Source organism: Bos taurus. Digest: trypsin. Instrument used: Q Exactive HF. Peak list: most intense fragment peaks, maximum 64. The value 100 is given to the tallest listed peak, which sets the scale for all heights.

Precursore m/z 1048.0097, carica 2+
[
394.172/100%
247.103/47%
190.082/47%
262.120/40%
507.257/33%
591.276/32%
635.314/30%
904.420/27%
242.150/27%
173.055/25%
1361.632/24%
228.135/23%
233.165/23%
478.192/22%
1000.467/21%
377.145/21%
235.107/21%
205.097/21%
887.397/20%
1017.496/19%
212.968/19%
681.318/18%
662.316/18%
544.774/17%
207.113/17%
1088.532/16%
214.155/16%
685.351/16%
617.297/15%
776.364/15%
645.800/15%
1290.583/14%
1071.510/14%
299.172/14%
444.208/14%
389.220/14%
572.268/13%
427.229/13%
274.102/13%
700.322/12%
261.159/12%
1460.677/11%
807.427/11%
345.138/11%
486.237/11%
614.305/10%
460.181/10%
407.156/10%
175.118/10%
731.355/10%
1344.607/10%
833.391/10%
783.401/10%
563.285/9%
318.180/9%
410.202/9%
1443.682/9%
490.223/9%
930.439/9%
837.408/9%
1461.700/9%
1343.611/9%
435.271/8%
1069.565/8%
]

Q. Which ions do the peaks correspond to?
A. 190.08 -> y2 +GN, 247.10 -> y3 +G, 394.17 -> y4 +F, 507.26 -> y5 +I, 635.31 -> y6 +Q, 235.11 -> b2 +AY, 478.19 -> b5 +AGD, 591.28 -> b6 +I, 662.32 -> b7 +A, 776.36 -> b8 +N, 904.42 -> b9 +Q, 1017.50 -> b10 +L, 1088.53 -> b11 +A, 1290.58 -> b13 +SD, 1361.63 -> b14 +A, 173.06 -> y2-NH3, 377.15 -> y4-NH3, 490.22 -> y5-NH3, 460.18 -> b5-H2O, 887.40 -> b9-NH3, 1000.47 -> b10-NH3, 1071.51 -> b11-NH3, 1343.61 -> b14-H2O, 1344.61 -> b14-NH3, 1443.68 -> b15-NH3, 207.11 -> a2, 563.29 -> a6, 205.10 -> internal FG, 214.16 -> internal QL-CO, 228.14 -> internal VQ, 233.17 -> internal IF-CO, 242.15 -> internal QL, 261.16 -> internal IF, 262.12 -> internal FGG, 274.10 -> internal ASD, 299.17 -> internal IAN, 318.18 -> internal IFG, 345.14 -> internal ASDA, 389.22 -> internal QIF, 407.16 -> internal YAGD, 427.23 -> internal IANQ

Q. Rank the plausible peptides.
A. AYAGDIANQLASDAVQIFGGN - high, 99%

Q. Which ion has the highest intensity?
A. You are looking at y4 at m/z 394.172, which corresponds to the last 4 residues (FGGN), charge 1+.

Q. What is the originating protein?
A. Medium-chain specific acyl-CoA dehydrogenase, mitochondrial (ACADM, Q3SZB4), residues 359 to 379.